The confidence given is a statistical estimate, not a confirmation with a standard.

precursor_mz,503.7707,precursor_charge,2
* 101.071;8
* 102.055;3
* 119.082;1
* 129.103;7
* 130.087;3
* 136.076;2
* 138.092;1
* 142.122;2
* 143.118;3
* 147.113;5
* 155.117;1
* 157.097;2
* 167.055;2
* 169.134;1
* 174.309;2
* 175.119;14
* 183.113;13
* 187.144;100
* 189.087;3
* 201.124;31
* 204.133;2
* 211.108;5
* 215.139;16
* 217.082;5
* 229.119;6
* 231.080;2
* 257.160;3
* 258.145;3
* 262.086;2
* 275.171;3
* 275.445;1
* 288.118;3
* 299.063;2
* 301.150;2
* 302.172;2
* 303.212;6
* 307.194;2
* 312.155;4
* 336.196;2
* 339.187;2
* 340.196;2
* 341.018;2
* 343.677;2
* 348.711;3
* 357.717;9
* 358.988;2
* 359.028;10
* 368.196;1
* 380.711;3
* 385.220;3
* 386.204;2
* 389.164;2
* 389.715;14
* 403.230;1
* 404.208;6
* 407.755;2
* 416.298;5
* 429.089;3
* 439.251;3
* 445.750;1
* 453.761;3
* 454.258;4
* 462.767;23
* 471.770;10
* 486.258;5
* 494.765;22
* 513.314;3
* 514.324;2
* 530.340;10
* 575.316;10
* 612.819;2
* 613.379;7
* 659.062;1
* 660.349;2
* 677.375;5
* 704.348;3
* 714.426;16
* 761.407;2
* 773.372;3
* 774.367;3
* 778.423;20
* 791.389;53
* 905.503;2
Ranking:
- EVTM[Oxidation]NIKR, almost certain, 99%
PTMs: oxidation on M4 | Theoretical neutral mass: 1005.5277 Da | Precursor neutral mass: 1005.527 Da | Order not shown by the fragments: none
Assigned peaks: a1 at 102.055, y1 at 175.119, a2 at 201.124, b2-H2O at 211.108, b2 at 229.119, y4-NH3++ at 257.160, a3 at 302.172, y2 at 303.212, y5-CH4SO++ at 307.194, b3-H2O at 312.155, y5++ at 339.187, y6-CH4SO++ at 357.717, y6-H2O++ at 380.711, y6++ at 389.715, y3 at 416.298, y7++ at 439.251, parent-CH4SO++ at 471.770, parent-H2O++ at 494.765, y4-NH3 at 513.314, y4 at 530.340, y5-CH4SO at 613.379, y5-NH3 at 660.349, y5 at 677.375, y6-CH4SO at 714.426, y6 at 778.423

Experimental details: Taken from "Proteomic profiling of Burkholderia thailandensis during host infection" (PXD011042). The study covers Homo sapiens and Burkholderia thailandensis. Enzyme used for proteolysis: trypsin. The peptides were measured on Q Exactive.